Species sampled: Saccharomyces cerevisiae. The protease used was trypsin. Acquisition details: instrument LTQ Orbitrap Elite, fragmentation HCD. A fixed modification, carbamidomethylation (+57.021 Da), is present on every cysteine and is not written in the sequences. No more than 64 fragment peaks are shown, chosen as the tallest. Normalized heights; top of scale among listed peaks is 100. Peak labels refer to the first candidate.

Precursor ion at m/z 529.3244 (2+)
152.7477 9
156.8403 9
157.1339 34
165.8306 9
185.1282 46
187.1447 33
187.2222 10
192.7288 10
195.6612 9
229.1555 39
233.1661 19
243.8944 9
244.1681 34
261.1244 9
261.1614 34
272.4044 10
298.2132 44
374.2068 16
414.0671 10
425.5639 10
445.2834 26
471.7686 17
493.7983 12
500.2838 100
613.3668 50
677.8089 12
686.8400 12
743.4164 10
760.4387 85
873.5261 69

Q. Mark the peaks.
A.
| m/z | ion |
|---|---|
| 157.1339 | a2 |
| 185.1282 | b2 |
| 233.1661 | int LF-CO |
| 261.1614 | int LF |
| 298.2132 | b3 |
| 445.2834 | b4 |
| 493.7983 | y7++ |
| 500.2838 | y3 |
| 613.3668 | y4 |
| 743.4164 | y5-NH3 |
| 760.4387 | y5 |
| 873.5261 | y6 |

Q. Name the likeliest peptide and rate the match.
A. AILFIPK[+100.0160]R
Confidence in the match: 0.99
Other candidates: none found

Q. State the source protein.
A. ATP-dependent molecular chaperone HSC82 (HSC82, P15108), residues 315 to 322 (not unique: other genes encoding it, 1).

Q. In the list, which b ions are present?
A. b2, b3 and b4.

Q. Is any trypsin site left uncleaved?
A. Missed sites: 0.

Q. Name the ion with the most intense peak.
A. At m/z 500.2838 the ion is y3, which denotes the last 3 residues (PKR), charge 1+.